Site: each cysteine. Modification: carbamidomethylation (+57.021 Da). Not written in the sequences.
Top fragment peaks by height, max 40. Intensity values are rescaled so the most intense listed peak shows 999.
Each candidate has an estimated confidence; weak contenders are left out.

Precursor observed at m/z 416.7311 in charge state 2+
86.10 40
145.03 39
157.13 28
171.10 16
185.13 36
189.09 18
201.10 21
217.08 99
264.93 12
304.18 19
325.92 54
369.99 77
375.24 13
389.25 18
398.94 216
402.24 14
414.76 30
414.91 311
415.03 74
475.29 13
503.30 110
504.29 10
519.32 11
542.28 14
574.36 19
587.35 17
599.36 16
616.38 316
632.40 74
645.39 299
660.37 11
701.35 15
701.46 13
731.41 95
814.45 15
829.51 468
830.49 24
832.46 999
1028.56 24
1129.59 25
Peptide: TDLNTLR
Estimated confidence: high
Mass error: +3.1 ppm; Matched intensity: 46%; Bonds covered: 4 of 6; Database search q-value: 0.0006; Order not shown by the fragments: T5-R7
Fragment assignments:
* 86.10 = imm(L/I)
* 189.09 = a2
* 217.08 = b2
* 389.25 = y3
* 503.30 = y4
* 599.36 = y5-NH3
* 616.38 = y5
* 731.41 = y6
* 832.46 = precursor

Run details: This sample is of Pseudomonas fluorescens origin. Pseudomonas fluorescens isolates from an apple packhouse that inhibit Listeria on solid media were profiled by whole-cell lysate proteomics to compare secretion system proteins, especially the type VI secretion system, among strains. Four strains were analysed. Cultures grown 24 h in BHI broth, pelleted; whole-cell lysates urea-denatured, cysteines alkylated with iodoacetamide, trypsin digested; nanoLC-MS/MS on TripleTOF 6600 with information-dependent acquisition, ProteinPilot search against UniProt P. fluorescens. Sample conditions: material: cells; medium: BHI broth; time: 24 h growth; extract: whole-cell lysate, tryptic digest. For digestion, trypsin was used. Spectrometer: TripleTOF 6600.